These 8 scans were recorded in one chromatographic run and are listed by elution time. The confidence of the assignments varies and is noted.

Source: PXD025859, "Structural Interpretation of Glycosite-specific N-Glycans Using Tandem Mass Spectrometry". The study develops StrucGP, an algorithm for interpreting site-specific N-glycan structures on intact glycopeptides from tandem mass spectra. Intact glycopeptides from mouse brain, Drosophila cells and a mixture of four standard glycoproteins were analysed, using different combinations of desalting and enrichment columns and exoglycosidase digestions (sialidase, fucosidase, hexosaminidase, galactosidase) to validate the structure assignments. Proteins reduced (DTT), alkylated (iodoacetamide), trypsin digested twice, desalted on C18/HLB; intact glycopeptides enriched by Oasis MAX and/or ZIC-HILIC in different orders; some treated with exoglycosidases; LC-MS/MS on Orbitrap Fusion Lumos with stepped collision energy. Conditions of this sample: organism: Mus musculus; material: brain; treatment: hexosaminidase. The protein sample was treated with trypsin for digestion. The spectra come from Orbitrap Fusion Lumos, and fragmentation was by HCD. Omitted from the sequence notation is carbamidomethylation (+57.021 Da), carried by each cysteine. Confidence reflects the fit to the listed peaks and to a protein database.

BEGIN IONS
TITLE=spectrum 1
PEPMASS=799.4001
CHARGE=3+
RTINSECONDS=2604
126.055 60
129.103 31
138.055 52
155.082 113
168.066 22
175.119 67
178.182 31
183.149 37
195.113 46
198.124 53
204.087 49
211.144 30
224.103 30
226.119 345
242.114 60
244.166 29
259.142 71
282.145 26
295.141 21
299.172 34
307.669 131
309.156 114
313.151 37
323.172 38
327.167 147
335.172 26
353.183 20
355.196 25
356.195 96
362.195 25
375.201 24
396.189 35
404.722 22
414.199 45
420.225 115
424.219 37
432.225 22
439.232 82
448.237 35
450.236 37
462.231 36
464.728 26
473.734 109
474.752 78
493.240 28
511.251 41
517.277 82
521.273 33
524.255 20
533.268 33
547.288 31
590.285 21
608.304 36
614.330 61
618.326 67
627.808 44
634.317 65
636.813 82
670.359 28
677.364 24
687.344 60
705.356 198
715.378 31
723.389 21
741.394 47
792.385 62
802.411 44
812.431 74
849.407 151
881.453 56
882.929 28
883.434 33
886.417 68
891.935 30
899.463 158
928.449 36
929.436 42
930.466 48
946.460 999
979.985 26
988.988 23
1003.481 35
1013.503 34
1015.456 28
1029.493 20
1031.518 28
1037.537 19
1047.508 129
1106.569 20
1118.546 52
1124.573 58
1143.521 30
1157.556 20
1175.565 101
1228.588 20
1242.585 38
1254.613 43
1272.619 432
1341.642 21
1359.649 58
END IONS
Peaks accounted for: 175.119: y1 +R, 375.201: y3 +AE, 462.231: y4 +S, 533.268: y5 +A, 634.317: y6 +T, 705.356: y7 +A, 353.183: y7++, 792.385: y8 +S, 849.407: y9 +G, 946.460: y10 +P, 473.734: y10++, 1047.508: y11 +T, 524.255: y11++, 1118.546: y12 +A, 1175.565: y13 +G, 1272.619: y14 +P, 636.813: y14++, 1359.649: y15 +S, 891.935: y20++, 988.988: y22++ +PP, 226.119: b2 +PQ, 323.172: b3 +P, 420.225: b4 +P, 517.277: b5 +P, 614.330: b6 +P, 1037.537: b11, 1124.573: b12 +S, 687.344: y7-H2O, 928.449: y10-H2O, 929.436: y10-NH3, 464.728: y10-H2O++, 1029.493: y11-H2O, 1157.556: y13-H2O, 1254.613: y14-H2O, 627.808: y14-H2O++, 1341.642: y15-H2O, 882.929: y20-H2O++, 979.985: y22-H2O++, 1106.569: b12-H2O, 198.124: a2, 155.082: PG internal, 195.113: PP internal, 224.103: SPG-H2O internal, 242.114: SPG internal, 282.145: PPS internal, 313.151: ASPG internal, 327.167: PSAA internal, 414.199: PSAAS internal, 424.219: PPSAA internal, 450.236: PPPSA internal, 511.251: PPSAAS internal, 521.273: PPPSAA internal, 547.288: PPPPSA internal, 883.434: y20-H2O++ 13C
What it could be:
1. PQPPPPPPSAASPGATPGSATASAER: 0.90
Elemental formula: C103H162N30O36; Matched intensity: 68%

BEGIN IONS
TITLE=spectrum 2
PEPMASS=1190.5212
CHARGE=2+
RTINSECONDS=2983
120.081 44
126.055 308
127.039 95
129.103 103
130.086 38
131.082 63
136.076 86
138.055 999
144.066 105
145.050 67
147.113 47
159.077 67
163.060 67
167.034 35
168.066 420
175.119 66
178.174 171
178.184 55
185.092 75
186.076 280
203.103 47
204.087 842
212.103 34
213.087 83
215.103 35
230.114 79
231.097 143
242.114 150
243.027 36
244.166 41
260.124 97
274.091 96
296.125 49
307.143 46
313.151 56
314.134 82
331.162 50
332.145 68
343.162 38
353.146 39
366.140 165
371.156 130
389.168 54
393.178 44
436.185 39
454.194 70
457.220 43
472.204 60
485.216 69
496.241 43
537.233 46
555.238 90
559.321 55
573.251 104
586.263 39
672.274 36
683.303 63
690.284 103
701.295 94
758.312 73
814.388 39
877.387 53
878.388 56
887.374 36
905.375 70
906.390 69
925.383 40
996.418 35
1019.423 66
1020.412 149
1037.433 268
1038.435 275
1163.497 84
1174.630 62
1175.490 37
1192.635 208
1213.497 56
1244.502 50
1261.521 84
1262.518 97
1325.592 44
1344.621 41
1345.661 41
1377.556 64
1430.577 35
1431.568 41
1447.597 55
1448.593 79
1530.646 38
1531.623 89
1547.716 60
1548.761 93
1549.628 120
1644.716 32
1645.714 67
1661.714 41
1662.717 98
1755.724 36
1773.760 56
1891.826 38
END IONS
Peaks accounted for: 690.284: y6, 1037.433: y9 +PSY, 1261.521: y11 +SH, 1447.597: y13 +AD, 1661.714: y15 +LT, 159.077: b2 +SA, 260.124: b3 +T, 389.168: b4 +E, 672.274: y6-H2O, 1019.423: y9-H2O, 1020.412: y9-NH3, 1244.502: y11-NH3, 1531.623: y14-NH3, 242.114: b3-H2O, 371.156: b4-H2O, 472.204: b5-H2O, 573.251: b6-H2O, 814.388: b8-H2O, 1325.592: b13-H2O, 131.082: a2, 313.151: TTQ-H2O internal, 314.134: TET-H2O internal, 331.162: TTQ internal, 332.145: TET internal, 485.216: HPSY internal, 586.263: PSYHT internal, 120.081: Imm-F, 136.076: Imm-Y, 1038.435: y9 13C, 1262.518: y11 13C, 1448.593: y13 13C
What it could be:
1. SATETTQLTADSHPSYHTDGFN: 0.90
Elemental formula: C100H146N28O40; Matched intensity: 28%; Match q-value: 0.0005; Termini: one end was not made by the enzyme

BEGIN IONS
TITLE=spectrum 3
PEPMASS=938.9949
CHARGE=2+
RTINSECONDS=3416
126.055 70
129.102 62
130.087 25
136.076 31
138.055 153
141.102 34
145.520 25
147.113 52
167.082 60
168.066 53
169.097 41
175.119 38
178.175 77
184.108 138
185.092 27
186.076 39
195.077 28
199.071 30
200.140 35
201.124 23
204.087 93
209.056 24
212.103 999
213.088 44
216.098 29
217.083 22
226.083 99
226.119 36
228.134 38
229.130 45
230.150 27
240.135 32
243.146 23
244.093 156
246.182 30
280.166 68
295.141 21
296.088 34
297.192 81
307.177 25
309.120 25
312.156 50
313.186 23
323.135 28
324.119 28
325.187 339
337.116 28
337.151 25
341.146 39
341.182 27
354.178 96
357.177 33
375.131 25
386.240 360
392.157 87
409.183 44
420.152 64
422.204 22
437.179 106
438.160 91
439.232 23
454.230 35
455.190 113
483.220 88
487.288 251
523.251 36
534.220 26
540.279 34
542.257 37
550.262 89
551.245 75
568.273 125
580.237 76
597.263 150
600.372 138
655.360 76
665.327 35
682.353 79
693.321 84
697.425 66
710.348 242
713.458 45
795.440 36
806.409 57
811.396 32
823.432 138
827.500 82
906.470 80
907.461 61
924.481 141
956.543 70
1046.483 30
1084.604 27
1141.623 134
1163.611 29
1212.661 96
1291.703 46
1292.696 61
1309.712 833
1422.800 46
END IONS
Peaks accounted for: 147.113: y1 +K, 246.182: y2 +V, 827.500: y7, 228.134: b2 +NI, 325.187: b3 +P, 129.102: y1-H2O, 130.087: y1-NH3, 307.177: b3-H2O, 200.140: a2, 297.192: a3
What it could be:
1. NIPSRSFSCKDLQPVK picked at isotope +1: 0.35

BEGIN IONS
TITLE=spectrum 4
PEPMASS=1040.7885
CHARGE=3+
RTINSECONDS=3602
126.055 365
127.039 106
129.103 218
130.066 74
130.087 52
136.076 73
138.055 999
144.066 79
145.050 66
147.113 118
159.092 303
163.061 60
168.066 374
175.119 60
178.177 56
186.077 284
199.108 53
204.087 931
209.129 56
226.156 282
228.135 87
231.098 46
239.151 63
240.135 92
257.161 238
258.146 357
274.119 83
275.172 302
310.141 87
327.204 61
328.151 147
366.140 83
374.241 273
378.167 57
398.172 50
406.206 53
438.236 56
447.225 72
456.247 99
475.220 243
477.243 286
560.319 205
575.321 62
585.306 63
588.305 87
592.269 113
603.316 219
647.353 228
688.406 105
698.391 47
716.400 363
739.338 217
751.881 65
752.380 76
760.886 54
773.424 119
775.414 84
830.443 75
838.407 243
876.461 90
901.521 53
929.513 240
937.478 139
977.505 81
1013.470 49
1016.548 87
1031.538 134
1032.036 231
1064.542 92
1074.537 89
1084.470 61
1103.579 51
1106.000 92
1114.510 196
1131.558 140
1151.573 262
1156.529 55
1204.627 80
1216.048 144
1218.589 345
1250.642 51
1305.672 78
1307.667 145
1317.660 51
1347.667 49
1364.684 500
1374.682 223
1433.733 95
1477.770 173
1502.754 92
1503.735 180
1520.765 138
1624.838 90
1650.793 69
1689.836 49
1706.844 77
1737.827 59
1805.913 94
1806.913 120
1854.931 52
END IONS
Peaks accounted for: 175.119: y1 +R, 592.269: y5
What it could be:
1. SLTEM(+15.99)SSDFGHSSPPPQPPSMN(+0.98)SLSSENR: 0.20
2. SLTEM(+15.99)SSDFGHSSPPPQPPSMNSLSSENR picked at isotope +1: 0.10
3. SLTEM(+15.99)SSDFGHSSPPPQ(+0.98)PPSMNSLSSENR: 0.05
A deamidated peptide is hard to tell from a heavier isotope of the unmodified one.

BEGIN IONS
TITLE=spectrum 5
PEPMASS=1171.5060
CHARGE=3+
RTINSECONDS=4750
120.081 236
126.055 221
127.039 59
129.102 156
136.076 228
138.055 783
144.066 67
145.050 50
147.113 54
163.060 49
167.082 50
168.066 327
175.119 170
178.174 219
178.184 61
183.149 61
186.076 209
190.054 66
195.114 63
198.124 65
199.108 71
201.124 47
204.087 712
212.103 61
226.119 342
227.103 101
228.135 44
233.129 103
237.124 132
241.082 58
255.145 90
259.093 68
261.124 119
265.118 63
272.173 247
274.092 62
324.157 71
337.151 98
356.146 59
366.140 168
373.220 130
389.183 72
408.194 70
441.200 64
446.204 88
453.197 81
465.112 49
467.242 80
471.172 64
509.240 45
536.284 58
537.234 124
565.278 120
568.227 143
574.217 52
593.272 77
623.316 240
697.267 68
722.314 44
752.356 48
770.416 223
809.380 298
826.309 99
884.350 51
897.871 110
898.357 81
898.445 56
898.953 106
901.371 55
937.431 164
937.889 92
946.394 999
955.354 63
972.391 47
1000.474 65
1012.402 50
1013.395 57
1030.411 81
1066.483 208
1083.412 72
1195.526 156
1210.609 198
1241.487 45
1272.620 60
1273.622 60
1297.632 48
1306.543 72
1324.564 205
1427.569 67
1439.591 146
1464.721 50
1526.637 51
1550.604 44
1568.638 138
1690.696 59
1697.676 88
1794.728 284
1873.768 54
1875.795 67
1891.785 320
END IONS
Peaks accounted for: 175.119: y1 +R, 272.173: y2 +P, 373.220: y3 +T, 536.284: y4 +Y, 623.316: y5 +S, 752.356: y6 +E, 809.380: y7 +G, 937.431: y8 +Q, 1066.483: y9 +E, 255.145: y2-NH3, 1690.696: y28-H2O++, 120.081: Imm-F, 136.076: Imm-Y
What it could be:
1. IYDNPYFEPQYGFPPEEDEDEQGESYTPR picked at isotope +1: 0.85
Elemental formula: C158H211N35O57; Matched intensity: 17%; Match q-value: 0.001; Species: Homo sapiens

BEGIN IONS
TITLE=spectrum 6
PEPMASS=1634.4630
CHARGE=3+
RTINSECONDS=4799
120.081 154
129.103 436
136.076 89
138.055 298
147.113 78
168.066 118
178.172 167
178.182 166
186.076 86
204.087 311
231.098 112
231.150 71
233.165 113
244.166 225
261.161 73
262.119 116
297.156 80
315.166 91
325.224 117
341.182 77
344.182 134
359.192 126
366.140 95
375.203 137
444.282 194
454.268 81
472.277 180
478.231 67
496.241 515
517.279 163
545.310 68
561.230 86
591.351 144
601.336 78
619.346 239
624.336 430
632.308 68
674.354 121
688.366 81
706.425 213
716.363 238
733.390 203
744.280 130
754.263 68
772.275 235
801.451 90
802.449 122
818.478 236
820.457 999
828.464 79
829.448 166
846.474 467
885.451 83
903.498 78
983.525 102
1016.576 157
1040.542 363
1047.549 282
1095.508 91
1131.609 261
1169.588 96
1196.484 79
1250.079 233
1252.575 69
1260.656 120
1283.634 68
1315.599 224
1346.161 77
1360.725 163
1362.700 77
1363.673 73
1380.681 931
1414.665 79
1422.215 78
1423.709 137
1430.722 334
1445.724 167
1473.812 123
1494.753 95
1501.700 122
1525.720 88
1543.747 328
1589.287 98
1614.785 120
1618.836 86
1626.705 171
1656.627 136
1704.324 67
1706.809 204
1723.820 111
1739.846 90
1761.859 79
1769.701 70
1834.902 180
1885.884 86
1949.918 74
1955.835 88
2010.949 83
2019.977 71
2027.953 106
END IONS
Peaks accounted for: 147.113: y1 +K, 1346.161: y22++, 1723.820: y29++, 1260.656: b21++, 129.103: y1-H2O, 1543.747: y26-H2O++, 120.081: Imm-F, 136.076: Imm-Y
What it could be:
1. QEFEFWYPVDLRVSGKDLVPNHLSYYLYNHVAMWPEQSDK picked at isotope +1: 0.20
2. QVSIQEGPLYRTEGSHITIWCNVSGFQGPSEQNFQWSVYM(+15.99)PK: 0.15
More than one peptide fits the precursor and some of the fragments.

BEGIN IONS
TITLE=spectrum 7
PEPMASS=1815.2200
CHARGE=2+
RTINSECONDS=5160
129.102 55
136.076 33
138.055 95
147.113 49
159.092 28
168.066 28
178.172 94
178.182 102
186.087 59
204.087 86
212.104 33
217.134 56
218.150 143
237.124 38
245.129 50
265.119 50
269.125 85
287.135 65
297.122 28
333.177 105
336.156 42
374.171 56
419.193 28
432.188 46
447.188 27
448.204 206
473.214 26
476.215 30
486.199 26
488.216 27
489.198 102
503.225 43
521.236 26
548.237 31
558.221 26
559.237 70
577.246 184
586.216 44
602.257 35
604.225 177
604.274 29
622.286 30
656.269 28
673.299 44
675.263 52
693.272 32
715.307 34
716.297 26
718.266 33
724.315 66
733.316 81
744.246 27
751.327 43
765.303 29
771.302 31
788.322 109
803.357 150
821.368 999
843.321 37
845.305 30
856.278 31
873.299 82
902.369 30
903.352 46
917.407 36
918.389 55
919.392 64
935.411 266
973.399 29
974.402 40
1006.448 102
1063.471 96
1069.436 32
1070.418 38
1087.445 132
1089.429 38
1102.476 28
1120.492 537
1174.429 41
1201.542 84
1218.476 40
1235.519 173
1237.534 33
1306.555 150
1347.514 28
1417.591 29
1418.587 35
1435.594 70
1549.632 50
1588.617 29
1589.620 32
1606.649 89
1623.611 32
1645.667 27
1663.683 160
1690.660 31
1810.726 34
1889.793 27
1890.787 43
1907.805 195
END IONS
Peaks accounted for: 147.113: y1 +K, 218.150: y2 +A, 333.177: y3 +D, 448.204: y4 +D, 577.246: y5 +E, 724.315: y6 +F, 821.368: y7 +P, 935.411: y8 +N, 1006.448: y9 +A, 1063.471: y10 +G, 1120.492: y11 +G, 1235.519: y12 +N(+0.98), 1306.555: y13 +A, 1435.594: y14 +E, 1549.632: y15 +N, 1606.649: y16 +G, 1663.683: y17 +G, 1907.805: y19 +PF, 186.087: b2 +GQ, 287.135: b3 +T, 521.236: b5 +YA, 622.286: b6 +T, 751.327: b7 +E, 129.102: y1-H2O, 559.237: y5-H2O, 803.357: y7-H2O, 917.407: y8-H2O, 918.389: y8-NH3, 1102.476: y11-H2O, 1417.591: y14-H2O, 1645.667: y17-H2O, 1889.793: y19-H2O, 1890.787: y19-NH3, 269.125: b3-H2O, 432.188: b4-H2O, 503.225: b5-H2O, 604.274: b6-H2O, 733.316: b7-H2O, 919.392: b8-H2O, 1623.611: b15-H3PO4, 212.104: NP internal, 217.134: PF-CO internal, 237.124: TY-CO internal, 245.129: PF internal, 265.119: TY internal, 336.156: TYA internal, 374.171: PFE internal, 473.214: PFGGN internal, 488.216: ATEW internal, 489.198: PFED internal, 602.257: PFGGNE internal, 604.225: PFEDD internal, 675.263: PFEDDA internal, 136.076: Imm-Y, 159.092: Imm-W, 1418.587: y14-H2O 13C
What it could be:
1. GQTYATEWS(+79.97)DDESGNPFGGNEAN(+0.98)GGANPFEDDAK picked at isotope +1: 0.90
Elemental formula: C149H207N40O65P; Matched intensity: 74%; Species: Mus musculus

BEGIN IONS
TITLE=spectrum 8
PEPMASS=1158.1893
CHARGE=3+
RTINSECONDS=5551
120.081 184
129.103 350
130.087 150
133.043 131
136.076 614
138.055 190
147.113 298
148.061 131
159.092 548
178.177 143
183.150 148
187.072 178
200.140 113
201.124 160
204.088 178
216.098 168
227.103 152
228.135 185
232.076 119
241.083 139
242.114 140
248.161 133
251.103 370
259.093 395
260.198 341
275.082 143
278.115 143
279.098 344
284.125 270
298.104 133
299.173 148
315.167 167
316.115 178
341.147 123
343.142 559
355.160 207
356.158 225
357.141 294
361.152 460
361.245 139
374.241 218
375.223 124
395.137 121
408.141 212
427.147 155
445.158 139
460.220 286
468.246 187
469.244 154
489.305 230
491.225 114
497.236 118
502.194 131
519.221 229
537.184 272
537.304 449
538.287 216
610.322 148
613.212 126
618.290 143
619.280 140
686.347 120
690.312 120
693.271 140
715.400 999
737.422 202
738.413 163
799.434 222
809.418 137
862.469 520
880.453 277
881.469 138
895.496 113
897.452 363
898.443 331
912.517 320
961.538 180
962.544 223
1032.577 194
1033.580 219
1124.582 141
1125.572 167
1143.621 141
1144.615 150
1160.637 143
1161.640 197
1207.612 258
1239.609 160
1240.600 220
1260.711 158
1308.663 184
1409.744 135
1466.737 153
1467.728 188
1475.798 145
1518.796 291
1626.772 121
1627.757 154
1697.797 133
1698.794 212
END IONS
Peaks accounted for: 147.113: y1 +K, 260.198: y2 +L, 374.241: y3 +N, 537.304: y4 +Y, 737.422: y6 +SI, 897.452: y7 +C, 1125.572: y9 +N(+0.98)I, 1240.600: y10 +D, 1467.728: y13 +GGL, 1627.757: y14 +C, 1698.794: y15 +A, 361.152: b3 +SSW, 460.220: b4 +V, 129.103: y1-H2O, 130.087: y1-NH3, 343.142: b3-H2O, 228.135: GGL internal, 242.114: PSG internal, 275.082: CGG internal, 356.158: PSGN internal, 395.137: CAY internal, 519.221: PSGNY internal, 618.290: PSGNYV internal, 133.043: Imm-C(cam), 136.076: Imm-Y, 159.092: Imm-W
What it could be:
1. SSWVMTCAYAPSGNYVACGGLDN(+0.98)ICSIYNLK: 0.35
2. SSWVMTCAYAPSGNYVACGGLDNICSIYNLK picked at isotope +1: 0.25
3. SSWVMTCAYAPSGN(+0.98)YVACGGLDNICSIYNLK: 0.20